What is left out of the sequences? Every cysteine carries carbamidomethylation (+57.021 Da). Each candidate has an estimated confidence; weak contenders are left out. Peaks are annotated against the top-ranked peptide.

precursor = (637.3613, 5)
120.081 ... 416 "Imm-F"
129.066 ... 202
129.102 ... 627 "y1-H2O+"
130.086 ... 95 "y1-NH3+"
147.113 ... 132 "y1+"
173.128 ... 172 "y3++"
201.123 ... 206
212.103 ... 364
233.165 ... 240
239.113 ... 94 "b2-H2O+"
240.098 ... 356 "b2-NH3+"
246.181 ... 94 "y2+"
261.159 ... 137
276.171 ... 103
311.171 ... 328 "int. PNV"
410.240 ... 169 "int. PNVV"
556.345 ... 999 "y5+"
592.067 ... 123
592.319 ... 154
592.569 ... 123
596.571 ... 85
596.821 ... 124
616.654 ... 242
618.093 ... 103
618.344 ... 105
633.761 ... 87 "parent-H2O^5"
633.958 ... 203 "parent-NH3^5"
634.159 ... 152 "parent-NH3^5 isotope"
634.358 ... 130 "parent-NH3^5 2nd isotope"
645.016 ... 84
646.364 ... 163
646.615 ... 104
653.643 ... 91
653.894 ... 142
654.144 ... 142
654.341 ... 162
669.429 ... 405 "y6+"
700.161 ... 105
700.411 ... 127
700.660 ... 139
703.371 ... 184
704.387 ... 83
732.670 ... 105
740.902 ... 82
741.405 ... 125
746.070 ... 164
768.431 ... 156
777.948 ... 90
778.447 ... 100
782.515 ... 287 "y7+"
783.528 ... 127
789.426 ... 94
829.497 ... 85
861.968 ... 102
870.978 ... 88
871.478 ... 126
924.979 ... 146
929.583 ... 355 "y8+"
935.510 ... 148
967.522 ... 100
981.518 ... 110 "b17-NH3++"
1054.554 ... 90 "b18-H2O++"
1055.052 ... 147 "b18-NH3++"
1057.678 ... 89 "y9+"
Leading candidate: QQEGESRLNLVQRNVNIFKFIIPNVVK
Estimated confidence: 90%
Other contenders: none
Molecular formula: C143H236N42O40
Share of listed intensity explained: 49%
Bonds covered: 8 of 26
Protein match: L-lactate dehydrogenase A chain (LDHA, P00338)
Location: 100-126

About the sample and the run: Taxon: Homo sapiens. The digesting enzyme was trypsin. Ion dissociation was performed by HCD.